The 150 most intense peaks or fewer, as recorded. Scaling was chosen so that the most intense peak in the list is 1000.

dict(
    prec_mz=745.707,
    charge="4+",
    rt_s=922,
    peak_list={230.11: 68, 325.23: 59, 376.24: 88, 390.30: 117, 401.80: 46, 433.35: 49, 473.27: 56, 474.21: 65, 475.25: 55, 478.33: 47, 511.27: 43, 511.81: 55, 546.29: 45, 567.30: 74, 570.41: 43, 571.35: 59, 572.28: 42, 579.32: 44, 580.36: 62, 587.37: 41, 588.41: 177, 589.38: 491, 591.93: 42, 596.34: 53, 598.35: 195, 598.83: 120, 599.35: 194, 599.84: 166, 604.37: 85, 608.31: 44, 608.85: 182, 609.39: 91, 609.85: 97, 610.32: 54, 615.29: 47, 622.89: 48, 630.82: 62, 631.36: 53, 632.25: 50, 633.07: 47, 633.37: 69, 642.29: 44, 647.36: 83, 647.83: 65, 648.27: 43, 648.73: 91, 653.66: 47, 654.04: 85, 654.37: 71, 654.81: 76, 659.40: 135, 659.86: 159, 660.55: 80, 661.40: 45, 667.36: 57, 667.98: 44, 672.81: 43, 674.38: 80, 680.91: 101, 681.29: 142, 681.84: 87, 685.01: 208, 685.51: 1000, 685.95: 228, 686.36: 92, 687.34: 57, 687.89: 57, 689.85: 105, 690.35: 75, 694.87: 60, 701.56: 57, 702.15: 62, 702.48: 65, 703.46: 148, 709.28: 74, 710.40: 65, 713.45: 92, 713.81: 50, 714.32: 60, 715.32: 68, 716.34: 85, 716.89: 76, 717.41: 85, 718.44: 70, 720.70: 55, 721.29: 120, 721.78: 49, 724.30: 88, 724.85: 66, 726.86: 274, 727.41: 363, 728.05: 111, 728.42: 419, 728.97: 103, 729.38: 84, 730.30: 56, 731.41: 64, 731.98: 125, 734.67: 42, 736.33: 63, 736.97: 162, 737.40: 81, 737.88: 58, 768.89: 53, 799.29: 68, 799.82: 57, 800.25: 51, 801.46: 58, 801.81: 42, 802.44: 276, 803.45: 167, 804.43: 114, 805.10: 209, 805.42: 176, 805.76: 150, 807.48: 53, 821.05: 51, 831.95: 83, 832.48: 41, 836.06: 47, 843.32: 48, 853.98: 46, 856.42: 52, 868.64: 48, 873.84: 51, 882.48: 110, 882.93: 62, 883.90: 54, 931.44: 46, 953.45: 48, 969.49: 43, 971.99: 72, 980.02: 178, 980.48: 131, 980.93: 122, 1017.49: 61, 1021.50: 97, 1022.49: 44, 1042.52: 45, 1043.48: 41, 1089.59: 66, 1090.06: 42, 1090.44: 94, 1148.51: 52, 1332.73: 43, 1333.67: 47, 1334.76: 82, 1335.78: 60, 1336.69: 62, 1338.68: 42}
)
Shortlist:
- (+42.01)-SLPLNPK(+229.16)PFLNGLTGK(+229.16)PVMVK(+229.16), probability 0.98
Calculated monoisotopic mass: 2978.7963 Da
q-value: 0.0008
Order not shown by the fragments: S1-N5, P6-K7, P8-L10, N11-L13, G15-K16, P17-V20
Marked peaks: 376.24 y1+, 567.30 b5+, 588.41 y3-H2O+, 589.38 y3-NH3+, 608.85 y7++, 647.36 b6-NH3+, 654.04 y14+++, 659.40 y8++, 680.91 b10-H2O++, 689.85 b10++, 802.44 y5+, 803.45 y5+ 13C, 805.42 y16+++, 831.95 b13++, 882.48 b14++, 980.02 y14++, 1021.50 b7+, 1022.49 b7+ 13C

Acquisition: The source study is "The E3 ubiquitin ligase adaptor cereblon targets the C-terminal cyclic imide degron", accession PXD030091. The study covers Homo sapiens and Bos taurus. Conditions of this sample: strain: HEK293T; material: cells. Proteins were subjected to digestion with trypsin. Peptides were fragmented with CID and the spectra were recorded on Orbitrap Fusion Lumos. Expect fragment mass errors of up to 0.5 m/z.